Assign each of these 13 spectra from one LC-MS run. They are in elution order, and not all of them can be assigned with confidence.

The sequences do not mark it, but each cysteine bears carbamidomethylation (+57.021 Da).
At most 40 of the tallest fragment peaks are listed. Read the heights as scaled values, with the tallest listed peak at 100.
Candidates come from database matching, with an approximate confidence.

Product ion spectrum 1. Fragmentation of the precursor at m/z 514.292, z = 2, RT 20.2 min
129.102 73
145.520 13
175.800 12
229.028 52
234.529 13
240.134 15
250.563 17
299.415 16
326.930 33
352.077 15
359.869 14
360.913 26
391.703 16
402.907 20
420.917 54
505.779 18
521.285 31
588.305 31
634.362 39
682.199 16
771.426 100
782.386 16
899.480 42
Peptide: KQHLARQF (near certain)
Molecular formula: C46H74N16O11
Theoretical neutral mass: 1026.5723 Da
Explained intensity: 36%
Bonds covered: 4 of 7
Assigned peaks: 240.134 b2-NH3 | 505.779 precursor-NH3²⁺ | 521.285 y4 | 634.362 y5 | 771.426 y6 | 899.480 y7

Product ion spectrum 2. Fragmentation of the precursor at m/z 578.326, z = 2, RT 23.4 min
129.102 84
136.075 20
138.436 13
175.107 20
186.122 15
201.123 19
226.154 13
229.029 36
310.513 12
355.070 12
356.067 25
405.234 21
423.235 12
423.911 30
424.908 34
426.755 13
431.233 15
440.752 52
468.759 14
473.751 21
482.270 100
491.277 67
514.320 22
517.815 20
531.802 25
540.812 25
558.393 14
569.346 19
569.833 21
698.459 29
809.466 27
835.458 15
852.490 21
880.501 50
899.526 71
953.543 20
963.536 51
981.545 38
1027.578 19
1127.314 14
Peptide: KPRLGQEATVG (very likely)
Molecular formula: C49H86N16O16
Theoretical neutral mass: 1154.6408 Da
Explained intensity: 44%
Bonds covered: 5 of 10
Assigned peaks: 175.107 y2 | 201.123 int TV | 226.154 b2 | 405.234 b7²⁺ | 440.752 b8²⁺ | 482.270 b9-H2O²⁺ | 491.277 b9²⁺ | 531.802 b10-H2O²⁺ | 540.812 b10²⁺ | 809.466 b7 | 880.501 b8 | 963.536 b9-H2O | 981.545 b9

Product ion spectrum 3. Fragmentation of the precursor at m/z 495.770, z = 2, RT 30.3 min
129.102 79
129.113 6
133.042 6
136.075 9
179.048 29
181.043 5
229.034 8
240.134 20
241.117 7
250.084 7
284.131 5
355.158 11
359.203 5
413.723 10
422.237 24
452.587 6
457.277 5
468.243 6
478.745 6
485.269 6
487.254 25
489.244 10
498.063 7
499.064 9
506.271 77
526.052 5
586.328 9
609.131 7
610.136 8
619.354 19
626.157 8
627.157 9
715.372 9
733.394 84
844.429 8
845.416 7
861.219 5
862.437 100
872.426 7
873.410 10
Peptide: KENLPSRF (very likely)
Molecular formula: C44H71N13O13
Theoretical neutral mass: 989.5294 Da
Explained intensity: 57%
Bonds covered: 4 of 7
Assigned peaks: 129.113 imm(R) | 240.134 b2-H2O | 241.117 b2-NH3 | 355.158 b3-NH3 | 457.277 a4 | 468.243 b4-NH3 | 485.269 b4 | 487.254 precursor-NH3²⁺ | 489.244 y4-NH3 | 506.271 y4 | 619.354 y5 | 733.394 y6 | 844.429 y7-H2O | 845.416 y7-NH3 | 862.437 y7

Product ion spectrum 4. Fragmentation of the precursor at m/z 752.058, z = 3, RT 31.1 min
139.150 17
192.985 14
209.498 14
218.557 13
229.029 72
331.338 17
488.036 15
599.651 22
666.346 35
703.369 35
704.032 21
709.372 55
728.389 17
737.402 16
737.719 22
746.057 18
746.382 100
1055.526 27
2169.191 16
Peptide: unidentified

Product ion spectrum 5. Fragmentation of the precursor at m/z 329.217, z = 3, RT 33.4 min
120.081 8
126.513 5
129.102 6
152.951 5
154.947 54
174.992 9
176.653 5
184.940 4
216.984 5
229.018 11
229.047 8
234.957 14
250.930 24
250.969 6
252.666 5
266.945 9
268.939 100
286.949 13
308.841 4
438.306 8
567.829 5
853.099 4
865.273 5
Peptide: none found

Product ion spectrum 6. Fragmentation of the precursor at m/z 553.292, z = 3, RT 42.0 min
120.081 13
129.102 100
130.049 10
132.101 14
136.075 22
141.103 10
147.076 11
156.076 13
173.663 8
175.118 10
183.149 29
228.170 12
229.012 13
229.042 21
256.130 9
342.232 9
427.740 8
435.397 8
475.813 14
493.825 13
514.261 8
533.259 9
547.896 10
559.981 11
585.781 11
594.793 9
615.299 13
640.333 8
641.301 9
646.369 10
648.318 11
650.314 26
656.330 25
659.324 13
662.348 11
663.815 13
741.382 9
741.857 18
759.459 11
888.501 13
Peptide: KVEEEDGKTATQPLL (very likely)
Molecular formula: C71H120N18O27
Theoretical neutral mass: 1656.8570 Da
Explained intensity: 16%
Bonds covered: 5 of 14
Assigned peaks: 132.101 y1 | 228.170 b2 | 342.232 y3 | 585.781 b11-H2O²⁺ | 594.793 b11²⁺ | 615.299 b5 | 650.314 b12-NH3²⁺

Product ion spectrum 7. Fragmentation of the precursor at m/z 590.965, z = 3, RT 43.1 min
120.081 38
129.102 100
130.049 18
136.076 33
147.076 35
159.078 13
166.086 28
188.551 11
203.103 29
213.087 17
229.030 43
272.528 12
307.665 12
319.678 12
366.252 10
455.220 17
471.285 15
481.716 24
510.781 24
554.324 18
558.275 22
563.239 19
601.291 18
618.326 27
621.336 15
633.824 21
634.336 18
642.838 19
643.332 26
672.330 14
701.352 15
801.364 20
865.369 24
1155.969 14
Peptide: KKFEESIHDVAFHPS (very likely)
Molecular formula: C81H119N21O24
Theoretical neutral mass: 1769.8737 Da
Explained intensity: 34%
Bonds covered: 5 of 14
Assigned peaks: 120.081 imm(F) | 129.102 b2²⁺ | 203.103 y2 | 455.220 y8²⁺ | 558.275 y5 | 633.824 b11-H2O²⁺ | 634.336 b11-NH3²⁺ | 642.838 b11²⁺

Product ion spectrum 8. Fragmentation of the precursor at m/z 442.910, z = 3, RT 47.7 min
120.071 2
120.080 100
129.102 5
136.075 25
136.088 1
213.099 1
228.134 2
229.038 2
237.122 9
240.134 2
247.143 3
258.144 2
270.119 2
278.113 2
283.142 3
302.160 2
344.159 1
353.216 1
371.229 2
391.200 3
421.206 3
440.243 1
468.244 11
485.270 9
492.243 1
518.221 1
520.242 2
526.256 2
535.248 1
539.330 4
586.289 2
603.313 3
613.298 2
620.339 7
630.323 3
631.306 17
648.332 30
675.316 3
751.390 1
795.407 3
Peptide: not identified

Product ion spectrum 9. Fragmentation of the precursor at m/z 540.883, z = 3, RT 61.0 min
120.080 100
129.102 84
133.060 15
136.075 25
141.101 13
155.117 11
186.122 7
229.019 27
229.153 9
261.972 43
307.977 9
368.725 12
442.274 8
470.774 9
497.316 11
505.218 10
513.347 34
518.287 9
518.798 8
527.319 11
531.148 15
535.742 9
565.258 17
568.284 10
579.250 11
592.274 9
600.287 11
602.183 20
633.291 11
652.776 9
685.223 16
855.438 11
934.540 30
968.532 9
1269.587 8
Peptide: no peptide assigned

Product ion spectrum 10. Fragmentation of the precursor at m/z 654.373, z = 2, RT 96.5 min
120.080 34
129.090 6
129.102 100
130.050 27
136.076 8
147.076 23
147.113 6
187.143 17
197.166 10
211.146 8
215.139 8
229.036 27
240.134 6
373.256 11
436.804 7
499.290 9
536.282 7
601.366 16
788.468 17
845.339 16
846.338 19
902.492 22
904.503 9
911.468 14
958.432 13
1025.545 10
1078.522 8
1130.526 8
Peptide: none found

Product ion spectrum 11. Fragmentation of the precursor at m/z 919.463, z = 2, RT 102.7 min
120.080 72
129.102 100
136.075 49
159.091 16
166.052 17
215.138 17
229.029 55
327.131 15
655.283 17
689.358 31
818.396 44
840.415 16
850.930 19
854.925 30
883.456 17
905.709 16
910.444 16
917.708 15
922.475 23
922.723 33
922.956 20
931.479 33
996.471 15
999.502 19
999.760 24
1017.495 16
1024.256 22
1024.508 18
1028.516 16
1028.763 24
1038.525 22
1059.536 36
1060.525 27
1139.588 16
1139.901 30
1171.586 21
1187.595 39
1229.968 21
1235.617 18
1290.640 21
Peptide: unknown

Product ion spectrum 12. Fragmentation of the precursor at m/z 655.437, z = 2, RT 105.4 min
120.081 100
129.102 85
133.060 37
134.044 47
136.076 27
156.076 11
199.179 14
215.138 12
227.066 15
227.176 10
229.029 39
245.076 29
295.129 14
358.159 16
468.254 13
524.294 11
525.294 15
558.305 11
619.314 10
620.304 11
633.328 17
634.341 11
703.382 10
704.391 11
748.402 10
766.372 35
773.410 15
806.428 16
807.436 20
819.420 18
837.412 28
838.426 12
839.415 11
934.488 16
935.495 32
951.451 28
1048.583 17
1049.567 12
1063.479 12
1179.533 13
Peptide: unassigned

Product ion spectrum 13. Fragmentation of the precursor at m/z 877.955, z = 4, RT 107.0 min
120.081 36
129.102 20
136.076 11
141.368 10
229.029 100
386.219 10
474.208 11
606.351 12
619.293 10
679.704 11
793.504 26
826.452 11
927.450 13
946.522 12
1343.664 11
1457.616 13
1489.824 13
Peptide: unknown

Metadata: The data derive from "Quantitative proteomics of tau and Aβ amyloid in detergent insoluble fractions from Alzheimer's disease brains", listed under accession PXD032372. Taxon: Homo sapiens. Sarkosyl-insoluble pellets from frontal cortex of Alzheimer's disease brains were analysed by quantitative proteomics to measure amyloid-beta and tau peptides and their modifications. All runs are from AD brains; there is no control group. Experimental condition: material: frontal cortex; clinical group: Alzheimer's disease. Digestion of the proteins employed Lys-N. Acquisition details: instrument Orbitrap Eclipse, fragmentation HCD.